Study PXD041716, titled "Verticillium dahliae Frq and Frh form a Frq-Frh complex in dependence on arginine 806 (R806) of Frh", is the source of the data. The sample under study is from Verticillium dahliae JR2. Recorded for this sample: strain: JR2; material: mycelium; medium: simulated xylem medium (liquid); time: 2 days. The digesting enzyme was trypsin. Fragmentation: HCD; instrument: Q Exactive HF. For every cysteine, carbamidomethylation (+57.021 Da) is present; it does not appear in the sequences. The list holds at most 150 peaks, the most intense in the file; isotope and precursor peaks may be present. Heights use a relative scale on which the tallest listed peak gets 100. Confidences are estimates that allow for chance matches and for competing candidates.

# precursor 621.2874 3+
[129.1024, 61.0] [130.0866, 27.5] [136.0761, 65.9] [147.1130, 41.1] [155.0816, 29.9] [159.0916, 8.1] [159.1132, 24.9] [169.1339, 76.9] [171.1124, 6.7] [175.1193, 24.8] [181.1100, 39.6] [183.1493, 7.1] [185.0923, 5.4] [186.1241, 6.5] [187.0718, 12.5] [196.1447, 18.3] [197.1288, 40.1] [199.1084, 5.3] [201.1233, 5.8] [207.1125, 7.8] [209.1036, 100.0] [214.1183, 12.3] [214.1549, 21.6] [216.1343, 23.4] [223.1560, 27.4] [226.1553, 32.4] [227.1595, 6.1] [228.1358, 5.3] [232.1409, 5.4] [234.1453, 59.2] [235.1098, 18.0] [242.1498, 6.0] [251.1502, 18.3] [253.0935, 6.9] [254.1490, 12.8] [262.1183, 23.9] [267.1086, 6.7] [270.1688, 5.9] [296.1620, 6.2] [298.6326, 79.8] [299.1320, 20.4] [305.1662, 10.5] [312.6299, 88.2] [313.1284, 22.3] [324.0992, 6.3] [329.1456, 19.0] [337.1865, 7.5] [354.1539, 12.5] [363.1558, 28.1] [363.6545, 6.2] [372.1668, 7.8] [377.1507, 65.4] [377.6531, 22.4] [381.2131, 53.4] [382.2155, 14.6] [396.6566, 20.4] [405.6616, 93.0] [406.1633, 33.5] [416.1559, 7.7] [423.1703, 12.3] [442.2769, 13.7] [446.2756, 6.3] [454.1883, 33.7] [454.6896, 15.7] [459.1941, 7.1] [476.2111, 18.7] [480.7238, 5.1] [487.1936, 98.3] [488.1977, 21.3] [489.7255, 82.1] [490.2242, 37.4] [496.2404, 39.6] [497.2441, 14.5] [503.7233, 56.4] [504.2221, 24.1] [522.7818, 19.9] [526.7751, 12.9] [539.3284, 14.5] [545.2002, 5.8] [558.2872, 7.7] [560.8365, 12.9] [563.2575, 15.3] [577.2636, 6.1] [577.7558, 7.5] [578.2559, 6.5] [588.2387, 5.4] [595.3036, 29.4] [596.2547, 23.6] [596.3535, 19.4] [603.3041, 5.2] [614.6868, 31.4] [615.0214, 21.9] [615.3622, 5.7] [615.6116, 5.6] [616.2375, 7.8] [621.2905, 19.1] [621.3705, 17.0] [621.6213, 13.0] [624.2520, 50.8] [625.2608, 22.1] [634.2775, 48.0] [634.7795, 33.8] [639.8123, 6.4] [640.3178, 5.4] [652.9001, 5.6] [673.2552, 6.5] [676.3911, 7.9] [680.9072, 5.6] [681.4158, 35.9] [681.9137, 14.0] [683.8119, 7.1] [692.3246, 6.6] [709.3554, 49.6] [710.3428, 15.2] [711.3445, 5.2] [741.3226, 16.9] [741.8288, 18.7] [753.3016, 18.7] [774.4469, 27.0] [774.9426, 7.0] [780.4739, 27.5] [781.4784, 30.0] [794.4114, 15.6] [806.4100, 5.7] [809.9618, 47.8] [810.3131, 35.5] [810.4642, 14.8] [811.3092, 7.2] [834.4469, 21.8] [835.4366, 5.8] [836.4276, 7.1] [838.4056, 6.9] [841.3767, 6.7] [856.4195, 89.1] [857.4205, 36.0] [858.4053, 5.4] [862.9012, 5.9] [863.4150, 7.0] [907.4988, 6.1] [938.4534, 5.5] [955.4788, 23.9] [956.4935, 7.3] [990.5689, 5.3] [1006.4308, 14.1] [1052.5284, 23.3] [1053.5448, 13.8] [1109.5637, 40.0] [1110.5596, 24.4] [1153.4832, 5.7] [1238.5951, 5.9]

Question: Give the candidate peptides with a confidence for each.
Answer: HAYDHEGPVFNVDFSK (secure, 99%)

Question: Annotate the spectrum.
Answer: y1-H2O (129.1024) | y1-NH3 (130.0866) | imm(Y) (136.0761) | y1 (147.1130) | internal GP (155.0816) | internal PV-CO (169.1339) | a2 (181.1100) | internal NV-CO (186.1241) | internal EG (187.0718) | internal PV (197.1288) | internal AY-CO (207.1125) | b2 (209.1036) | internal NV (214.1183) | y2-H2O (216.1343) | y2 (234.1453) | internal AY (235.1098) | internal DH (253.0935) | internal GPV (254.1490) | internal FN (262.1183) | internal HE (267.1086) | b5++ (312.6299) | b5++ iso1 (313.1284) | internal NVD (329.1456) | b3-H2O (354.1539) | b3 (372.1668) | b6++ (377.1507) | b6++ iso1 (377.6531) | y3 (381.2131) | y3 iso1 (382.2155) | b7-H2O++ (396.6566) | b7++ (405.6616) | b7++ iso1 (406.1633) | internal YDH (416.1559) | b8++ (454.1883) | b8++ iso1 (454.6896) | internal FNVD (476.2111) | b4 (487.1936) | b4 iso1 (488.1977) | y4 (496.2404) | y4 iso1 (497.2441) | b9++ (503.7233) | b9++ iso1 (504.2221) | y9++ (526.7751) | internal YDHE (545.2002) | y5 (595.3036) | a5 (596.2547) | prec-NH3+++ (615.6116) | prec+++ (621.2905) | prec+++ iso1 (621.6213) | b5 (624.2520) | b5 iso1 (625.2608) | b11++ (634.2775) | b11++ iso1 (634.7795) | b12++ (683.8119) | y6-NH3 (692.3246) | y6 (709.3554) | b13++ (741.3226) | b13++ iso1 (741.8288) | b6 (753.3016) | b7 (810.3131) | b7 iso1 (811.3092) | y7-H2O (838.4056) | y7 (856.4195) | y7 iso1 (857.4205) | y15++ (862.9012) | y8-NH3 (938.4534) | y8 (955.4788) | b9 (1006.4308) | y10 (1109.5637) | y10 iso1 (1110.5596) | y11 (1238.5951)

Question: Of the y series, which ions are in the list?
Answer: y1, y2, y3, y4, y5, y6, y7, y8, y9, y10, y11 and y15.